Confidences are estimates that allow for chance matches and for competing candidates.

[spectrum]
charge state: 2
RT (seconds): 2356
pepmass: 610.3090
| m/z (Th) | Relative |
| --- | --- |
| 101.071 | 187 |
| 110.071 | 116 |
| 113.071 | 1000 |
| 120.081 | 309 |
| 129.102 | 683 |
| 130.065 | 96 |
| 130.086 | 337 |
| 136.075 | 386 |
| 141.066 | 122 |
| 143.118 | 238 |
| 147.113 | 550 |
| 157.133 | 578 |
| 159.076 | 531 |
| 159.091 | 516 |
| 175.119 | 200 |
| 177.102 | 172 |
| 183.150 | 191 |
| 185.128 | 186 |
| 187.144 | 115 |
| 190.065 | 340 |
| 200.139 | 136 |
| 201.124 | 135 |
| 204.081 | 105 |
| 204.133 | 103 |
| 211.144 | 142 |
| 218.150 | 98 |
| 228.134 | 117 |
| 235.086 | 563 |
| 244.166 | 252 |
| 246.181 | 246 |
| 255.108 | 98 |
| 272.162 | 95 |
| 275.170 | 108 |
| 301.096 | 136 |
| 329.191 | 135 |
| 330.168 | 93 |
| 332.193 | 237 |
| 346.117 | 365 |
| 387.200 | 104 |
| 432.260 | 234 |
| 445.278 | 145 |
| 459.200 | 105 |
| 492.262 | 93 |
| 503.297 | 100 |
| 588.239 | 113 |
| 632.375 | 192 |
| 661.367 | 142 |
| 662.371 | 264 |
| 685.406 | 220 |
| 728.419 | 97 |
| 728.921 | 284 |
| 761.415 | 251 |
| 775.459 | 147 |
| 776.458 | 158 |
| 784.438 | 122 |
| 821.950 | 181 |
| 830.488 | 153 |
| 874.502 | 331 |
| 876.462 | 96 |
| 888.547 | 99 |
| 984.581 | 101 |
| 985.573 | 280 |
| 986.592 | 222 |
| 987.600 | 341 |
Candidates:
- [Carbamidomethyl]-C[Carbamidomethyl]QLESLWVK [0.75]
Measured neutral mass: 1218.603 Da
Identified fragments:
- y1-H2O, 129.102
- y1, 147.113
- W immonium, 159.091
- b2, 346.117
- a1, 190.065
- y1-NH3, 130.086
- y7, 874.502
- y6, 761.415
- y2, 246.181
- y3, 432.260
- y5, 632.375
- Q immonium, 101.071
- b4, 588.239
- b3, 459.200
- SLW internal, 387.200
- LES internal, 330.168

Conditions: Species: Equus caballus. Sample details: material: embryo (conceptus). The digest was prepared with trypsin. Spectra were acquired by HCD fragmentation; the instrument was Q Exactive HF.